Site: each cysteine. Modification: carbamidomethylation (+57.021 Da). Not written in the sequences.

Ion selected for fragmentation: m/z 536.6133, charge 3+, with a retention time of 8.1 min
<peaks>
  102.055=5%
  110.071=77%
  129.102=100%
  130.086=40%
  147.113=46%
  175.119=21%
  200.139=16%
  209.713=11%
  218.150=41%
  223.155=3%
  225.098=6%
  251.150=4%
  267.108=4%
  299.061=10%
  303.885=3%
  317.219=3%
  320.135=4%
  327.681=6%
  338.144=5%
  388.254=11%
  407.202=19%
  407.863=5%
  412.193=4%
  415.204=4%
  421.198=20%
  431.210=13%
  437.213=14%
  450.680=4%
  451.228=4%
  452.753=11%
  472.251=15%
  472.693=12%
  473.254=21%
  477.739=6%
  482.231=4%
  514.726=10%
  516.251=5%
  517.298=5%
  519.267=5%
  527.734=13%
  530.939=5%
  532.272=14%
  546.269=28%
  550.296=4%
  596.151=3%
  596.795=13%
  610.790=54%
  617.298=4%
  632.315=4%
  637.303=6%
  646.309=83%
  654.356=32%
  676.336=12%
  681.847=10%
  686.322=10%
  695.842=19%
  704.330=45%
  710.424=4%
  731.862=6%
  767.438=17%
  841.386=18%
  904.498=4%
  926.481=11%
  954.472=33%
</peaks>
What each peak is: {"147.113": "y1", "218.150": "y2", "317.219": "y3", "388.254": "y4", "517.298": "y5", "654.356": "y6", "327.681": "y6 2+", "767.438": "y7", "904.498": "y8", "452.753": "y8 2+", "415.204": "b4", "516.251": "b5", "617.298": "b6", "704.330": "b7", "841.386": "b8", "421.198": "b8 2+", "954.472": "b9", "477.739": "b9 2+", "546.269": "b10 2+", "610.790": "b11 2+", "646.309": "b12 2+", "695.842": "b13 2+", "129.102": "y1-H2O", "130.086": "y1-NH3", "200.139": "y2-H2O", "686.322": "b7-H2O", "412.193": "b8-H2O 2+", "637.303": "b12-H2O 2+", "676.336": "a7", "926.481": "a9", "530.939": "p-NH3 3+", "223.155": "internal HL-CO", "225.098": "internal SH", "251.150": "internal HL", "267.108": "internal HQ[+0.9840]", "338.144": "internal HQ[+0.9840]A", "437.213": "internal HQ[+0.9840]AV", "451.228": "internal LHQ[+0.9840]A", "110.071": "imm H"}
Candidate: RGSNTTSHLHQ[+0.9840]AVAK
Reliability: 99%
Competing matches: -
Modified residues: deamidation on Q11; Theoretical neutral mass: 1606.8176 Da; Precursor error: +0.3 ppm; Cleavages seen: 11 of 14; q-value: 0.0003; From protein: Cytochrome b-c1 complex subunit 2, mitochondrial (UQCRC2, P22695); Measured neutral mass: 1606.818 Da; Order not shown by the fragments: R1-N4

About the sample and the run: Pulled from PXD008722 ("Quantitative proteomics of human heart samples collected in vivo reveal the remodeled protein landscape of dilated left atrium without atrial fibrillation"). The specimen is from Homo sapiens. Experimental condition: material: right atrium biopsy; clinical group: mitral valve regurgitation; fraction: 12. For digestion, trypsin was used. Precursors were fragmented using HCD; instrument: Q Exactive.